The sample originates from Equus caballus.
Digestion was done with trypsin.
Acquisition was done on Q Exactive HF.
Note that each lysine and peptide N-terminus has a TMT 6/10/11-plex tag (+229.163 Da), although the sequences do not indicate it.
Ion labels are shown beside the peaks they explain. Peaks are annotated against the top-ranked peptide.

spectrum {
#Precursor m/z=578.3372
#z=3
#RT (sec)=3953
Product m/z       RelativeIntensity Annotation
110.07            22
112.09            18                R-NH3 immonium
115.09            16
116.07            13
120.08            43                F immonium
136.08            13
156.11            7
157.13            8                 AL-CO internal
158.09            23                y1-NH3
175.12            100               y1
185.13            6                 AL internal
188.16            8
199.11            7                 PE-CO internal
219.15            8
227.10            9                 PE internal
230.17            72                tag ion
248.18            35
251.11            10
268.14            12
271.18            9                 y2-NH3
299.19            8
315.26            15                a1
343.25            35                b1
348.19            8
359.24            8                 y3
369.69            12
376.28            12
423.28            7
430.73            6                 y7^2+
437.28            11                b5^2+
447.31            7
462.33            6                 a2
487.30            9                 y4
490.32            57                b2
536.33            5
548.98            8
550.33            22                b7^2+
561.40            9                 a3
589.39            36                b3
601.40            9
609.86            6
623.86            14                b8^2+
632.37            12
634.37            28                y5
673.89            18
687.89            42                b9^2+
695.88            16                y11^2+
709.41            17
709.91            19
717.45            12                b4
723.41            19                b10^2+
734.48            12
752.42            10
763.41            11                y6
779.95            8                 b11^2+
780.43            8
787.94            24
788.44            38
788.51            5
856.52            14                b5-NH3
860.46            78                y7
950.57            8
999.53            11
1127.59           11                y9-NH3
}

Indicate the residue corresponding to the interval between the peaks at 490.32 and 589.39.
For a gap of 99.07, the match is valine (V), with residue mass 99.07.

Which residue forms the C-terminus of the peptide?
Arginine, written R.

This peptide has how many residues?
It has 12 residues.

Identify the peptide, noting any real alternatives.
LFVQRPEFQALR
Certainty: confident
Competing matches: none

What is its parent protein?
N-acyl-aliphatic-L-amino acid amidohydrolase (ACY1, F6R8T8), residues 157 to 168.

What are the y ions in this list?
y1, y3, y4, y5, y6, y7 and y11.

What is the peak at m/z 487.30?
mz=487.30; ion=y4; description=the last 4 residues (QALR), charge 1+